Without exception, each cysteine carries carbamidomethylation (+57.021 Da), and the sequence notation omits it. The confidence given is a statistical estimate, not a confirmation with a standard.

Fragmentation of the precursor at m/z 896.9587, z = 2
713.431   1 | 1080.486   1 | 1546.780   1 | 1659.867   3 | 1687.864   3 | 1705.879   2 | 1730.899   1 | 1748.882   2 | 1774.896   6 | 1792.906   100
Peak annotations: 713.431: y6, 1080.486: b11, 1687.864: b16, 1659.867: a16, 1792.906: p
Peptide matches:
1. ASQAGMTGYGRPRQIIS | 0.60

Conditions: Sample: Mus musculus. Enzyme field: none; sample not digested. Run on Q Exactive.